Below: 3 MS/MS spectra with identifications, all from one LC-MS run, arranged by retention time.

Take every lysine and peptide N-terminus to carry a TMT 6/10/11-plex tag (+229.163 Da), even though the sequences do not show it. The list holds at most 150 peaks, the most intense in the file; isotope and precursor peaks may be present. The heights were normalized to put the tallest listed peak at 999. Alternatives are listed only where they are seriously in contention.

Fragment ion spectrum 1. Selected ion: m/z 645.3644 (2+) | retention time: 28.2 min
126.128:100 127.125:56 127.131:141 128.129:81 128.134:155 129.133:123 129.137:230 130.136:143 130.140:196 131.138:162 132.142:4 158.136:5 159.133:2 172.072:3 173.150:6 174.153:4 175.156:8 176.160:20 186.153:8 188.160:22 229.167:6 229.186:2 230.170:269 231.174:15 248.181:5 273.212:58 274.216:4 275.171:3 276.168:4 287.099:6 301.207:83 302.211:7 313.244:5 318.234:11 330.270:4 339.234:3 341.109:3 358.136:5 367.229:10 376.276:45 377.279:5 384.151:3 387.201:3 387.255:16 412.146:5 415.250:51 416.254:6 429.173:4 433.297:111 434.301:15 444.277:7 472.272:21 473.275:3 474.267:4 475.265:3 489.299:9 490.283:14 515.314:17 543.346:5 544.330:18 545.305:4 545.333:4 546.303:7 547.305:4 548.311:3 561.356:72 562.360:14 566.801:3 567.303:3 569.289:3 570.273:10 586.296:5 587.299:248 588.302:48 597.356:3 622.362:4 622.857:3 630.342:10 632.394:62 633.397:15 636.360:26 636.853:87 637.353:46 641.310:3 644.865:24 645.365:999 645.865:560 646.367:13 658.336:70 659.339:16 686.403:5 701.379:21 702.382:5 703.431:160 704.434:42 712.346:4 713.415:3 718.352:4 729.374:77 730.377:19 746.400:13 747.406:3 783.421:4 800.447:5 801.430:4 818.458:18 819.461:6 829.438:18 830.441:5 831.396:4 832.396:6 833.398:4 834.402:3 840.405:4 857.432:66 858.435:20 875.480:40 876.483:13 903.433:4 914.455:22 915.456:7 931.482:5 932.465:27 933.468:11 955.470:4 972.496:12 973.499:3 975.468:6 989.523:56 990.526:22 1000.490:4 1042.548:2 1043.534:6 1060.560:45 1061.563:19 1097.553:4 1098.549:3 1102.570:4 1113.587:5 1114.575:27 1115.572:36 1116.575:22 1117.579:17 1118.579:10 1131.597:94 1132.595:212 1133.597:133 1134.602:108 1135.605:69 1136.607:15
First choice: ANGDAAQGK (confidence 99%)
Modifications: only the fixed ones; Chemical formula: C48[13C]8H94N14[15N]2O18; Theoretical neutral mass: 1288.7141 Da; Intensity explained: 81%
Fragment matches:
| m/z | ion |
|---|---|
| 126.128 | reporter ion |
| 127.125 | reporter ion |
| 127.131 | reporter ion |
| 128.129 | reporter ion |
| 128.134 | reporter ion |
| 129.133 | reporter ion |
| 129.137 | reporter ion |
| 130.136 | reporter ion |
| 130.140 | reporter ion |
| 131.138 | reporter ion |
| 132.142 | reporter ion iso1 |
| 172.072 | int. NG |
| 230.170 | whole tag |
| 231.174 | whole tag iso1 |
| 273.212 | a1 |
| 274.216 | a1 iso1 |
| 287.099 | int. NGD |
| 301.207 | b1 |
| 302.211 | b1 iso1 |
| 358.136 | int. NGDA |
| 376.276 | y1 |
| 377.279 | y1 iso1 |
| 387.255 | a2 |
| 415.250 | b2 |
| 416.254 | b2 iso1 |
| 433.297 | y2 |
| 434.301 | y2 iso1 |
| 444.277 | a3 |
| 472.272 | b3 |
| 473.275 | b3 iso1 |
| 543.346 | y3-H2O |
| 544.330 | y3-NH3 |
| 545.333 | y3-NH3 iso1 |
| 561.356 | y3 |
| 562.360 | y3 iso1 |
| 569.289 | b4-H2O |
| 570.273 | b4-NH3 |
| 587.299 | b4 |
| 588.302 | b4 iso1 |
| 630.342 | a5 |
| 632.394 | y4 |
| 633.397 | y4 iso1 |
| 636.360 | prec-H2O 2+ |
| 636.853 | prec-NH3 2+ |
| 637.353 | prec-NH3 2+ iso1 |
| 641.310 | b5-NH3 |
| 645.365 | prec 2+ |
| 645.865 | prec 2+ iso1 |
| 646.367 | prec 2+ iso2 |
| 658.336 | b5 |
| 659.339 | b5 iso1 |
| 686.403 | y5-NH3 |
| 701.379 | a6 |
| 702.382 | a6 iso1 |
| 703.431 | y5 |
| 704.434 | y5 iso1 |
| 712.346 | b6-NH3 |
| 729.374 | b6 |
| 730.377 | b6 iso1 |
| 800.447 | y6-H2O |
| 801.430 | y6-NH3 |
| 818.458 | y6 |
| 819.461 | y6 iso1 |
| 829.438 | a7 |
| 830.441 | a7 iso1 |
| 840.405 | b7-NH3 |
| 857.432 | b7 |
| 858.435 | b7 iso1 |
| 875.480 | y7 |
| 876.483 | y7 iso1 |
| 914.455 | b8 |
| 915.456 | b8 iso1 |
| 972.496 | y8-NH3 |
| 973.499 | y8-NH3 iso1 |
| 989.523 | y8 |
| 990.526 | y8 iso1 |

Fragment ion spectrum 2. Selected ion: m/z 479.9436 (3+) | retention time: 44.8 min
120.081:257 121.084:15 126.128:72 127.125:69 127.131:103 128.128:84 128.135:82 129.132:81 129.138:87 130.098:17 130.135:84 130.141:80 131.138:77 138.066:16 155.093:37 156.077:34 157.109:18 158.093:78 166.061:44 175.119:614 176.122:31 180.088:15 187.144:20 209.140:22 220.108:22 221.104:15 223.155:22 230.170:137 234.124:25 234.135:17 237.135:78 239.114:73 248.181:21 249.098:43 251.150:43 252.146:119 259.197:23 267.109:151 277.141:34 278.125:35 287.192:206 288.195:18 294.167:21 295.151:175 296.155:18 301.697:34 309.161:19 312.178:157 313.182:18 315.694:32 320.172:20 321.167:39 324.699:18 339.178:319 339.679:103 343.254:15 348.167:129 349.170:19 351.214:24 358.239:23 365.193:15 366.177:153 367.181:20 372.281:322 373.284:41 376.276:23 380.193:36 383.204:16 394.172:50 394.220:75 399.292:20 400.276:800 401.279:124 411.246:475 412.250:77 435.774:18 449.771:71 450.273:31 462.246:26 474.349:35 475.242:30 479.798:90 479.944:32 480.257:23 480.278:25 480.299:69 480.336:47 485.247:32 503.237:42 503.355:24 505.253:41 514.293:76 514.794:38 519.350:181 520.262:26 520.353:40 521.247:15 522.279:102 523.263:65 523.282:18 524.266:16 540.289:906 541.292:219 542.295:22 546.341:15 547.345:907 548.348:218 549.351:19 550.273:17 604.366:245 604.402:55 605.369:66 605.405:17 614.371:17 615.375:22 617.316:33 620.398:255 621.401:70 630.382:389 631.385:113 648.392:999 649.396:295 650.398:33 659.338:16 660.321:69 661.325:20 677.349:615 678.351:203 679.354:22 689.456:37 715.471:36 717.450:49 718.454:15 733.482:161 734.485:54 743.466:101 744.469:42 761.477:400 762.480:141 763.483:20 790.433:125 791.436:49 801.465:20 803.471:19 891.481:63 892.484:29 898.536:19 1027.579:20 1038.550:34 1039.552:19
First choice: GIFTLHEVHR (confidence 99%)
Modifications: only the fixed ones; Chemical formula: C63[13C]4H105N18[15N]O16; Theoretical neutral mass: 1436.8091 Da; Intensity explained: 87%; Species: Drosophila melanogaster
Fragment matches:
| m/z | ion |
|---|---|
| 120.081 | F immonium |
| 121.084 | F immonium iso1 |
| 126.128 | reporter ion |
| 127.125 | reporter ion |
| 127.131 | reporter ion |
| 128.128 | reporter ion |
| 128.135 | reporter ion |
| 129.132 | reporter ion |
| 129.138 | reporter ion |
| 130.135 | reporter ion |
| 130.141 | reporter ion |
| 131.138 | reporter ion |
| 157.109 | y1-H2O |
| 158.093 | y1-NH3 |
| 175.119 | y1 |
| 176.122 | y1 iso1 |
| 209.140 | int. VH-CO |
| 223.155 | int. LH-CO |
| 230.170 | whole tag |
| 237.135 | int. VH |
| 239.114 | int. HE-CO |
| 249.098 | int. HE-H2O |
| 251.150 | int. LH |
| 259.197 | a1 |
| 267.109 | int. HE |
| 287.192 | b1 |
| 288.195 | b1 iso1 |
| 294.167 | y2-H2O |
| 295.151 | y2-NH3 |
| 296.155 | y2-NH3 iso1 |
| 312.178 | y2 |
| 313.182 | y2 iso1 |
| 339.178 | y5 2+ |
| 339.679 | y5 2+ iso1 |
| 348.167 | int. HEV-H2O |
| 349.170 | int. HEV-H2O iso1 |
| 366.177 | int. HEV |
| 367.181 | int. HEV iso1 |
| 372.281 | a2 |
| 373.284 | a2 iso1 |
| 380.193 | int. LHE |
| 394.220 | y3-NH3 |
| 400.276 | b2 |
| 401.279 | b2 iso1 |
| 411.246 | y3 |
| 412.250 | y3 iso1 |
| 449.771 | b6 2+ |
| 450.273 | b6 2+ iso1 |
| 479.944 | prec 3+ |
| 480.278 | prec 3+ iso1 |
| 503.237 | int. HEVH |
| 514.293 | b7 2+ |
| 514.794 | b7 2+ iso1 |
| 519.350 | a3 |
| 520.353 | a3 iso1 |
| 522.279 | y4-H2O |
| 523.263 | y4-NH3 |
| 523.282 | y4-H2O iso1 |
| 524.266 | y4-NH3 iso1 |
| 540.289 | y4 |
| 541.292 | y4 iso1 |
| 542.295 | y4 iso2 |
| 547.345 | b3 |
| 548.348 | b3 iso1 |
| 549.351 | b3 iso2 |
| 620.398 | a4 |
| 621.401 | a4 iso1 |
| 630.382 | b4-H2O |
| 631.385 | b4-H2O iso1 |
| 648.392 | b4 |
| 649.396 | b4 iso1 |
| 650.398 | b4 iso2 |
| 659.338 | y5-H2O |
| 660.321 | y5-NH3 |
| 661.325 | y5-NH3 iso1 |
| 677.349 | y5 |
| 678.351 | y5 iso1 |
| 679.354 | y5 iso2 |
| 733.482 | a5 |
| 734.485 | a5 iso1 |
| 743.466 | b5-H2O |
| 744.469 | b5-H2O iso1 |
| 761.477 | b5 |
| 762.480 | b5 iso1 |
| 763.483 | b5 iso2 |
| 790.433 | y6 |
| 791.436 | y6 iso1 |
| 891.481 | y7 |
| 892.484 | y7 iso1 |
| 898.536 | b6 |
| 1027.579 | b7 |
| 1038.550 | y8 |
| 1039.552 | y8 iso1 |

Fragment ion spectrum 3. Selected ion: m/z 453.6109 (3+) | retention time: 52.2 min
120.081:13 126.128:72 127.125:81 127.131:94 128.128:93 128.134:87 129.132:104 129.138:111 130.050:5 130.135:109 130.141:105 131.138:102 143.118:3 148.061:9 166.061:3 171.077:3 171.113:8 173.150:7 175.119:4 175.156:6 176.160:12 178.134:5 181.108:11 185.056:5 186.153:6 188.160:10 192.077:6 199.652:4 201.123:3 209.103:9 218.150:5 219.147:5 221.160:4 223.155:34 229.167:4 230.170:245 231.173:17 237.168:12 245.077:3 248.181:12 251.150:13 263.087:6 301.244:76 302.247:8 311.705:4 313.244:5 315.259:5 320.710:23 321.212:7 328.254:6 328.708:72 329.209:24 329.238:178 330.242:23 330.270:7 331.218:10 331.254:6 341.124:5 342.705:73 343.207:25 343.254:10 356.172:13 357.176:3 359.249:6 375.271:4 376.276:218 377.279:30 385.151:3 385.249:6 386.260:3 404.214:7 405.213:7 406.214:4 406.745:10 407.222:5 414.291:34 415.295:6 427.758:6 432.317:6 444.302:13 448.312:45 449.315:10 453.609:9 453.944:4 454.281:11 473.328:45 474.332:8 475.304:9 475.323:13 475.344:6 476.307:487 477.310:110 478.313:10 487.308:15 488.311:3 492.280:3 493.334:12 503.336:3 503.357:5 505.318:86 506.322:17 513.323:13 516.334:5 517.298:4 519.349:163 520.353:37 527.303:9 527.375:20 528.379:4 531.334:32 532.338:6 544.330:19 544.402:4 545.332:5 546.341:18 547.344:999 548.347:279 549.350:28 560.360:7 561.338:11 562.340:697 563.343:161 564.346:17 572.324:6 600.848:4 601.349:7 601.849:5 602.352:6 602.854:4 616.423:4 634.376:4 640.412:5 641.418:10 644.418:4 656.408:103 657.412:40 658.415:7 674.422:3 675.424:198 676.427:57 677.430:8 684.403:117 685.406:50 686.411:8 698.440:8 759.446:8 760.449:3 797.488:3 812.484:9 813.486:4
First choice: VFAHIGEK (confidence 99%)
Modifications: only the fixed ones; Chemical formula: C58[13C]8H105N13[15N]2O15; Theoretical neutral mass: 1357.8124 Da; Intensity explained: 89%
Fragment matches:
| m/z | ion |
|---|---|
| 120.081 | F immonium |
| 126.128 | reporter ion |
| 127.125 | reporter ion |
| 127.131 | reporter ion |
| 128.128 | reporter ion |
| 128.134 | reporter ion |
| 129.132 | reporter ion |
| 129.138 | reporter ion |
| 130.135 | reporter ion |
| 130.141 | reporter ion |
| 131.138 | reporter ion |
| 143.118 | int. IG-CO |
| 171.113 | int. IG |
| 181.108 | int. AH-CO |
| 209.103 | int. AH |
| 223.155 | int. HI-CO |
| 230.170 | whole tag |
| 231.173 | whole tag iso1 |
| 251.150 | int. HI |
| 301.244 | a1 |
| 302.247 | a1 iso1 |
| 329.238 | b1 |
| 330.242 | b1 iso1 |
| 342.705 | b4 2+ |
| 343.207 | b4 2+ iso1 |
| 356.172 | int. FAH |
| 357.176 | int. FAH iso1 |
| 359.249 | y1-NH3 |
| 376.276 | y1 |
| 377.279 | y1 iso1 |
| 406.745 | y5 2+ |
| 427.758 | b6 2+ |
| 448.312 | a2 |
| 449.315 | a2 iso1 |
| 453.609 | prec 3+ |
| 453.944 | prec 3+ iso1 |
| 476.307 | b2 |
| 477.310 | b2 iso1 |
| 478.313 | b2 iso2 |
| 487.308 | y2-H2O |
| 488.311 | y2-H2O iso1 |
| 492.280 | b7 2+ |
| 505.318 | y2 |
| 506.322 | y2 iso1 |
| 519.349 | a3 |
| 520.353 | a3 iso1 |
| 544.330 | y3-H2O |
| 545.332 | y3-H2O iso1 |
| 547.344 | b3 |
| 548.347 | b3 iso1 |
| 549.350 | b3 iso2 |
| 562.340 | y3 |
| 563.343 | y3 iso1 |
| 564.346 | y3 iso2 |
| 656.408 | a4 |
| 657.412 | y4-H2O |
| 658.415 | y4-H2O iso1 |
| 675.424 | y4 |
| 676.427 | y4 iso1 |
| 677.430 | y4 iso2 |
| 684.403 | b4 |
| 685.406 | b4 iso1 |
| 686.411 | b4 iso2 |
| 797.488 | b5 |
| 812.484 | y5 |
| 813.486 | y5 iso1 |

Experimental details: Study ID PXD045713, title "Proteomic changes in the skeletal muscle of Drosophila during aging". The sample was prepared from Drosophila melanogaster. Enzyme: trypsin. Mass spectrometer: Orbitrap Fusion. Fragmentation method: HCD.